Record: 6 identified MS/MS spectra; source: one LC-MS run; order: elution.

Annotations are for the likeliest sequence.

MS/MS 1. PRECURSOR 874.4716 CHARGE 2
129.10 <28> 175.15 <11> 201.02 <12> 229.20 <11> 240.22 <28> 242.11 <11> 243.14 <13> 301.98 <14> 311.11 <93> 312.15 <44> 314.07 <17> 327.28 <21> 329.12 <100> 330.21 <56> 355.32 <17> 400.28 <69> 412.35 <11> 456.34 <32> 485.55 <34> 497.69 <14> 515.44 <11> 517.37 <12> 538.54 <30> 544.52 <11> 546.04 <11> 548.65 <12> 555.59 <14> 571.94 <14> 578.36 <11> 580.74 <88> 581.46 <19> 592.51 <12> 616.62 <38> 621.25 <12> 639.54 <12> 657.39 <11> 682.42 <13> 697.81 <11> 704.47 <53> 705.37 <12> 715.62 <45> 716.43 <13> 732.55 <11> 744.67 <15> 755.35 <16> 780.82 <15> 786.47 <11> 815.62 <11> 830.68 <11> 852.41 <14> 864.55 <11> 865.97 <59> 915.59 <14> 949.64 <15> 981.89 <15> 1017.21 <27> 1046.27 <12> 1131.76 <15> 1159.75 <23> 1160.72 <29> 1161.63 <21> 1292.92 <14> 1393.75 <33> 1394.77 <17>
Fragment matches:
y1 +R	175.15
y7	715.62
y8 +A	786.47
y9 +Y	949.64
y12 +NND	1292.92
y13 +T	1393.75
b2 +KL	242.11
b3 +I	355.32
b4 +T	456.34
y2-NH3	229.20
y11-H2O	1160.72
a3 or y3-H2O	327.28
y7 iso1	716.43
y11-H2O iso1	1161.63
y13 iso1	1394.77
Leading candidate: KLITNNDYAAALDVAR
P(correct): 0.90
Explained intensity: 20% | Cleavages seen: 7 of 15 | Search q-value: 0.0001 | Measured neutral mass: 1746.929 Da | Stretches of unproven order: K1-L2, N5-D7, A10-A15

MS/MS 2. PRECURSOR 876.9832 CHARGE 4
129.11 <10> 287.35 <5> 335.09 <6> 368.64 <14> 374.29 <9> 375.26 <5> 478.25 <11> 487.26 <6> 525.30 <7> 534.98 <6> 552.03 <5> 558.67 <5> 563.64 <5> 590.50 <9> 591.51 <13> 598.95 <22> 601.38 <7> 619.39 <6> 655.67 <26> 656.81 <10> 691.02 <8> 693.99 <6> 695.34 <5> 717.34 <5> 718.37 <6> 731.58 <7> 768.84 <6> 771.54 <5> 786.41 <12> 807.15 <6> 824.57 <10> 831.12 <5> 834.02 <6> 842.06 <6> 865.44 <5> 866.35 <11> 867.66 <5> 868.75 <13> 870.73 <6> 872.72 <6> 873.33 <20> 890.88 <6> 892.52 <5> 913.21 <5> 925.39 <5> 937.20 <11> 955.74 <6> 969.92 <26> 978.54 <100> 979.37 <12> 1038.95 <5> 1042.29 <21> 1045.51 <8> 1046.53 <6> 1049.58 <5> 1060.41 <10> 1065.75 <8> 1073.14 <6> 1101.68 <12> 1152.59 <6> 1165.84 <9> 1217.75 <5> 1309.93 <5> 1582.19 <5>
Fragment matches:
y4	374.29
y16²⁺	786.41
y21²⁺	1042.29
b10	1049.58
b11²⁺ +F	598.95
b12²⁺ +L	655.67
b15²⁺ +IKP	824.57
y32-H2O³⁺ or y32-NH3³⁺	1101.68
prec-H2O⁴⁺	872.72
Leading candidate: QGLSRPEAPLFLIKPANTFRPSGASVAVPEAAGR
P(correct): 0.90
Explained intensity: 19% | Cleavages seen: 7 of 33 | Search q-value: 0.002 | Organism: Methylorubrum extorquens | Measured neutral mass: 3503.904 Da | Stretches of unproven order: Q1-L10, K14-P15, A16-T18, F19-E30, A31-R34

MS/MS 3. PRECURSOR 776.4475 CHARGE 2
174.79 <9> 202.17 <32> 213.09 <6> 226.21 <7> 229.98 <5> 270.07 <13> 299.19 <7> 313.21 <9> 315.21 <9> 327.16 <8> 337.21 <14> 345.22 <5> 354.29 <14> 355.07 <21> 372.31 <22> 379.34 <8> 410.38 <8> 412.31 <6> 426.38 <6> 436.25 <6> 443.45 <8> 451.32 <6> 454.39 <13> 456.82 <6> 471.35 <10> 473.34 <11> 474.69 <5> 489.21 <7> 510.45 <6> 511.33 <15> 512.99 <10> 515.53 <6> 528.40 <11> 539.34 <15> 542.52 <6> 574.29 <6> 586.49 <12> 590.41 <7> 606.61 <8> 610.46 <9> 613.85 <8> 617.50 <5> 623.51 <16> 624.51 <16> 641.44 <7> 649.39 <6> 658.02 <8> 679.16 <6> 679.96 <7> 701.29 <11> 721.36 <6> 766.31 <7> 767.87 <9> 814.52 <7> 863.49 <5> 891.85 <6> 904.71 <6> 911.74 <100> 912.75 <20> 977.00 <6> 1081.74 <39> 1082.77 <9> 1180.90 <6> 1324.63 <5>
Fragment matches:
y4	473.34
y5 +I	586.49
y7 +ID	814.52
y8 +P	911.74
y9²⁺ +L	512.99
y10 +G	1081.74
y11 +V	1180.90
b2 +SN	202.17
b3 +L	315.21
b4 +G	372.31
b5 +V	471.35
b6 +G	528.40
b7 +L	641.44
y12-H2O²⁺	610.46
b4-H2O	354.29
b5-NH3	454.39
b6-H2O	510.45
b6-NH3	511.33
b7-H2O	623.51
b7-NH3	624.51
a5	443.45
y8 iso1	912.75
y10 iso1	1082.77
Leading candidate: SNLGVGLPIDIAVQR
P(correct): 0.99
Explained intensity: 56% | Cleavages seen: 9 of 14 | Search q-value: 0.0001 | Measured neutral mass: 1550.880 Da | Stretches of unproven order: S1-N2, I9-D10, A12-R15

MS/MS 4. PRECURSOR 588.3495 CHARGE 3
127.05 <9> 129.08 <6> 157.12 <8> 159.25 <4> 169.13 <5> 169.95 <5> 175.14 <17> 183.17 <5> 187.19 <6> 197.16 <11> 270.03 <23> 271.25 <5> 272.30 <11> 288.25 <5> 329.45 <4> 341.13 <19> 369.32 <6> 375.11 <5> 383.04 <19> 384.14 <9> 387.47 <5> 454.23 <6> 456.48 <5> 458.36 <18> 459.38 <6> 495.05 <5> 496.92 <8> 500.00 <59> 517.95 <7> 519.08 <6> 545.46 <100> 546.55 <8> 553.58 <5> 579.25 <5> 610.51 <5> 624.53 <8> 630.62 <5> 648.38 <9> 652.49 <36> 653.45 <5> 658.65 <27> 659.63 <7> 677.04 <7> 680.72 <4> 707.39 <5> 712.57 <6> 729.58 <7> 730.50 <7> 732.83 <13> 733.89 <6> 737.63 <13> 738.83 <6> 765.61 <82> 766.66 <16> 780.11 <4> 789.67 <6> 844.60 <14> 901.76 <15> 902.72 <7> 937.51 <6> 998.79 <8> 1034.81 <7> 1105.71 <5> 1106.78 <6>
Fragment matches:
y1 +R	175.14
y2 +I	288.25
y3 +V	387.47
y4 +A	458.36
y5 +S	545.46
y6 +L	658.65
y7 +A	729.58
y8 +D	844.60
y9 +G	901.76
y10 +P	998.79
y10²⁺	500.00
y14²⁺	732.83
b3 +WLR	456.48
b5 +PV	652.49
b6 +L	765.61
b9 +PGD	1034.81
b9²⁺	517.95
b10 +A	1105.71
y3-H2O	369.32
y7-NH3	712.57
a2	272.30
a6	737.63
y4 iso1	459.38
y5 iso1	546.55
y6 iso1	659.63
b6 iso1	766.66
y9 iso1	902.72
Leading candidate: WLRPVLPGDALSAVIR
P(correct): 0.99
Explained intensity: 66% | Cleavages seen: 13 of 15 | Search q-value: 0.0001 | Organism: Methylorubrum extorquens | Measured neutral mass: 1762.027 Da | Stretches of unproven order: W1-L2, P4-V5

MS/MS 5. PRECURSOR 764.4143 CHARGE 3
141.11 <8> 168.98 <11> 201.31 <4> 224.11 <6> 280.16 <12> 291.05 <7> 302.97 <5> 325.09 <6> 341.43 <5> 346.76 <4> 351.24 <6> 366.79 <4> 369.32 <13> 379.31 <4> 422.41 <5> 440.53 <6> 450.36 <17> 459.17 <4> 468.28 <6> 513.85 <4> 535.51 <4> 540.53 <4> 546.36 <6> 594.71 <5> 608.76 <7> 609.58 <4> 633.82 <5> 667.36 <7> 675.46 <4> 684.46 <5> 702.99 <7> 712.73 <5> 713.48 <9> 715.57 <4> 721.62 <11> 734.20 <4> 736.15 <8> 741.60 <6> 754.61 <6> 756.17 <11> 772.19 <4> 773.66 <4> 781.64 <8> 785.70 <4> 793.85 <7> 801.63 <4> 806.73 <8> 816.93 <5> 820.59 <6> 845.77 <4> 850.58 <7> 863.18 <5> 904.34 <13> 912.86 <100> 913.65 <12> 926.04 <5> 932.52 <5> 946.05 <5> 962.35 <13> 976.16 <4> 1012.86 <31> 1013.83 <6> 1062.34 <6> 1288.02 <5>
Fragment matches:
y3 +GSK	291.05
y17²⁺	912.86
y18²⁺ +V	962.35
y19²⁺ +T	1012.86
b2 +AP	168.98
b4 +VT	369.32
b5 +V	468.28
b15²⁺	773.66
y13-H2O²⁺	713.48
b4-H2O	351.24
b5-H2O	450.36
a2	141.11
y15-H2O²⁺ or y15-NH3²⁺	806.73
Leading candidate: APVTVPPADELDRLADLLNGSK
P(correct): 0.90
Explained intensity: 44% | Cleavages seen: 6 of 21 | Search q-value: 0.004 | Organism: Methylorubrum extorquens | Measured neutral mass: 2290.221 Da | Stretches of unproven order: A1-P2, P6-A15, D16-N19, G20-K22

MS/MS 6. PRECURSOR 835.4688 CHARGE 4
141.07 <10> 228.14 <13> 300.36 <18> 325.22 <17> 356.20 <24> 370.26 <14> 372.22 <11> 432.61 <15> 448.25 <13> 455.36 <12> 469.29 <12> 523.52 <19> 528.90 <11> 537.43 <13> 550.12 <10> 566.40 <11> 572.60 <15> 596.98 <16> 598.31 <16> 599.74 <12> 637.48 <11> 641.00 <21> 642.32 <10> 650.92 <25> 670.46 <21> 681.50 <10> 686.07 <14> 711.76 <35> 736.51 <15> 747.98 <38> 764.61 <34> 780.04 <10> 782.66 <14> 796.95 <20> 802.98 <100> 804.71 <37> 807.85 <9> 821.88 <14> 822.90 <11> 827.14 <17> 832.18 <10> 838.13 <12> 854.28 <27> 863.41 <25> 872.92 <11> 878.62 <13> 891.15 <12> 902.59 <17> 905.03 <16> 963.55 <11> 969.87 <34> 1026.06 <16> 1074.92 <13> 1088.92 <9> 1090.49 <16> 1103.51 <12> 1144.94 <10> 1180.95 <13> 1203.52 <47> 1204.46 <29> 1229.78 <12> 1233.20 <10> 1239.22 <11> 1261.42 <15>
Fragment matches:
y7	681.50
y11²⁺	572.60
y14²⁺ +LTH	747.98
y15²⁺ +L	804.71
y16²⁺ +V	854.28
y20²⁺	1090.49
y22²⁺ +PE	1203.52
y28³⁺	963.55
b6	523.52
b9 +LAG	764.61
y5-H2O	455.36
Leading candidate: VPAALALAGVAPEEIETVLLTHLHPDHAGGLVK
P(correct): 0.90
Explained intensity: 23% | Cleavages seen: 10 of 32 | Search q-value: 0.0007 | Measured neutral mass: 3337.846 Da | Stretches of unproven order: V1-L5, L7-G9, V10-A11, P12-E13, E14-T17, L20-H22, L23-D26, H27-K33

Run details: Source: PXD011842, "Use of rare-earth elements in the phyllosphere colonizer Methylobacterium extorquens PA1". The sample analysed here came from Methylorubrum extorquens PA1. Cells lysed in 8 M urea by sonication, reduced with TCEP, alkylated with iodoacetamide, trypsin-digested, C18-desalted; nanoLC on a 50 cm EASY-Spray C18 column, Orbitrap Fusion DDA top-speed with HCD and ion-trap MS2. Recorded for this sample: strain: PA1; material: bacterial cells. Proteins were cut into peptides with trypsin. Peptides were fragmented with HCD and the spectra were recorded on Orbitrap Fusion. Low-resolution MS/MS; allow 0.5 m/z on fragment masses.